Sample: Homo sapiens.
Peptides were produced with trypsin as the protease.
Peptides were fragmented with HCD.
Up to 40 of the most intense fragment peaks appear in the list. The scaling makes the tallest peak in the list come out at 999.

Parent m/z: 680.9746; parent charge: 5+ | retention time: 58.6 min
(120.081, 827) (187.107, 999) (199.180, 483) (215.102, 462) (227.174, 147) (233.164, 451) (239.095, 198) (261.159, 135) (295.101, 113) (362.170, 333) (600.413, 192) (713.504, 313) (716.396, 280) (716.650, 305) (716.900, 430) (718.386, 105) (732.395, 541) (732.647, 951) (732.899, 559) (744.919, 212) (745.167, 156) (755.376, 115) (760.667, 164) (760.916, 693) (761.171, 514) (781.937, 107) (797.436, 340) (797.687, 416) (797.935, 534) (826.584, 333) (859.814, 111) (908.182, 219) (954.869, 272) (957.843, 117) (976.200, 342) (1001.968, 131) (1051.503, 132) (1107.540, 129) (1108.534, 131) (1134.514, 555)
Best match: DVFLGM(+15.99)FLYEYARRHPDYSVVLLLRLAK
Probability correct: 90%
PTMs: oxidation on M6 | Mass error: +5.9 ppm | Bonds covered: 7 of 27 | From protein: Albumin (ALB, P02768) | Position in protein: 348-375 | Precursor neutral mass: 3399.837 Da | Order not fixed by the main ion series: D1-V2, G5-M6, F7-V21, L24-K28
Ions assigned:
(120.081, 827) [immonium F] (187.107, 999) [a2] (199.180, 483) [?] (215.102, 462) [b2] (227.174, 147) [?] (233.164, 451) [?] (239.095, 198) [?] (261.159, 135) [?] (295.101, 113) [?] (362.170, 333) [b3] (600.413, 192) [y5] (713.504, 313) [y6] (716.396, 280) [?] (716.650, 305) [?] (716.900, 430) [?] (718.386, 105) [?] (732.395, 541) [?] (732.647, 951) [?] (732.899, 559) [?] (744.919, 212) [?] (745.167, 156) [?] (755.376, 115) [?] (760.667, 164) [?] (760.916, 693) [?] (761.171, 514) [?] (781.937, 107) [?] (797.436, 340) [?] (797.687, 416) [?] (797.935, 534) [?] (826.584, 333) [y7] (859.814, 111) [?] (908.182, 219) [y22^3+] (954.869, 272) [?] (957.843, 117) [?] (976.200, 342) [y24^3+] (1001.968, 131) [?] (1051.503, 132) [?] (1107.540, 129) [?] (1108.534, 131) [?] (1134.514, 555) [?]